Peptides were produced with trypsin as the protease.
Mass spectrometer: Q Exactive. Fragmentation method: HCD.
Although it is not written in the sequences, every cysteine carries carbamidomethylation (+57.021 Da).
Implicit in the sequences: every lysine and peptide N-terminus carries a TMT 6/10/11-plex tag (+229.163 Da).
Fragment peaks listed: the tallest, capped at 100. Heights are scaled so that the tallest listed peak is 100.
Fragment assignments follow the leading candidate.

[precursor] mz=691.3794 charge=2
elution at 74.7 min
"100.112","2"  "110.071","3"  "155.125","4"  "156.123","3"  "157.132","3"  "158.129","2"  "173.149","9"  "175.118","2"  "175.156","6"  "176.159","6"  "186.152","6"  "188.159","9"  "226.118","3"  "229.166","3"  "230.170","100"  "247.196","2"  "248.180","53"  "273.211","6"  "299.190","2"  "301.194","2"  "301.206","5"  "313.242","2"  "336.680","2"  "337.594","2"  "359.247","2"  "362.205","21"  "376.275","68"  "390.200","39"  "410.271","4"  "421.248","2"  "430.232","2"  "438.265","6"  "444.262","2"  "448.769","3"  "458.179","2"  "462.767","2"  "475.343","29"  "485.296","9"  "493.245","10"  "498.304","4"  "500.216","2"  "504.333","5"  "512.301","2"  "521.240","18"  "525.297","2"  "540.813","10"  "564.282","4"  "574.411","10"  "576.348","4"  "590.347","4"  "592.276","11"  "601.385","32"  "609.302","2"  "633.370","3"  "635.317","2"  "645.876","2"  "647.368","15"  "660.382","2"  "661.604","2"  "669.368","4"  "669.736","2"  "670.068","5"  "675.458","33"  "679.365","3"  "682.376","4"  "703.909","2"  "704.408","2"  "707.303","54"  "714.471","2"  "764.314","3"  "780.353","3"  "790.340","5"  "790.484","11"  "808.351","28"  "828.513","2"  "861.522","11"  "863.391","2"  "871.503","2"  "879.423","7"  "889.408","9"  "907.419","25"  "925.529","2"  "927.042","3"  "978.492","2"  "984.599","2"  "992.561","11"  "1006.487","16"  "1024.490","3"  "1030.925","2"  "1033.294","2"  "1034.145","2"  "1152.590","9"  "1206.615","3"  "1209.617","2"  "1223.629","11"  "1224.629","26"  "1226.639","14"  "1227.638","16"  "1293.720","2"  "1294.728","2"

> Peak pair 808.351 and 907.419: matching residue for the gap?
The difference is 99.068, which corresponds to valine (V), residue mass 99.068.

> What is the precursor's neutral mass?
1380.744 Da, found by subtracting 1.00728 from the m/z and multiplying the difference by 2.

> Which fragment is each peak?
tag ion (230.170); y1-17 (359.247); a1 (362.205); y1 (376.275); b1 (390.200); y2 (475.343); a2 (493.245); b2 (521.240); a3 (564.282); y3 (574.411); b3 (592.276); y4 (675.458); prec-18^2+ (682.376); b4 (707.303); a5 (780.353); b5-18 (790.340); y5 (790.484); b5 (808.351); y6 (861.522); a6 (879.423); b6-18 (889.408); b6 (907.419); a7 (978.492); y7 (992.561); b7 (1006.487)

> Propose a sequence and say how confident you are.
1. CMADTVVK, 0.99

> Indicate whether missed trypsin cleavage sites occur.
Missed cleavages: none.